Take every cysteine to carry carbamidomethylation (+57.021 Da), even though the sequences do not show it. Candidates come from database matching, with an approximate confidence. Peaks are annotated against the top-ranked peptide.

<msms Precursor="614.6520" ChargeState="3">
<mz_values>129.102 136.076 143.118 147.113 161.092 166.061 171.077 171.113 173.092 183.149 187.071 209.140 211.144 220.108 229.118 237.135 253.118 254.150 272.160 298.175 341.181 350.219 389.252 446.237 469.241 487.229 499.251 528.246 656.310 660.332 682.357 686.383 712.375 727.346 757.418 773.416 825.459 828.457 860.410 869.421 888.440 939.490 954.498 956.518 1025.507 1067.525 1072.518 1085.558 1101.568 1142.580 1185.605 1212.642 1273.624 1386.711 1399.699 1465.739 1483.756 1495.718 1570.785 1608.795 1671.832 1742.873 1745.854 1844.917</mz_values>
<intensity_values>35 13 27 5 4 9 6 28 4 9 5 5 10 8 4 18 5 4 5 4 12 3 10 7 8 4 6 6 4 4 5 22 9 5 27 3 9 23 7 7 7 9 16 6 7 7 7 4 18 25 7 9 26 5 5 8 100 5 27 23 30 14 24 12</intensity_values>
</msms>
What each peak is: 129.102 y1-H2O+; 143.118 a2+; 147.113 y1+; 171.113 b2+; 173.092 int(AT); 183.149 int(PL-CO); 187.071 int(GE); 211.144 int(PL); 254.150 b3-H2O+; 272.160 b3+; 298.175 int(SPL); 341.181 b4-H2O+; 389.252 y4+; 469.241 int(PEGGK); 528.246 int(PLMGE); 656.310 int(PLMGEQ); 682.357 b7-H2O+; 686.383 y7+; 757.418 y8+; 828.457 y9+; 939.490 y10-NH3+; 956.518 y10+; 1067.525 b11-H2O+; 1085.558 y11+; 1142.580 y12+; 1273.624 y13+; 1386.711 y14+; 1465.739 y15-H2O+; 1483.756 y15+; 1570.785 y16+; 1671.832 y17+; 1742.873 y18+
Peptide call: VATSPLMGEQAAAPEGGKK
ID confidence: 0.99
Formula: C78H132N22O27S
Monoisotopic mass: 1840.9353 Da
Explained intensity: 65%
Bonds covered: 14 of 18
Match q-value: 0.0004
Protein: Sodium/potassium-transporting ATPase subunit alpha (NEMVEDRAFT_v1g186331, A7S6M1)
Protein's organism: Nematostella vectensis
Measured neutral mass: 1840.934 Da
Order not shown by the fragments: A13-E15, G16-K18

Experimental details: This one is from Nematostella vectensis. enzyme=trypsin. MS/MS acquired on Q Exactive. Note that fragments of known charge are reported as if singly charged.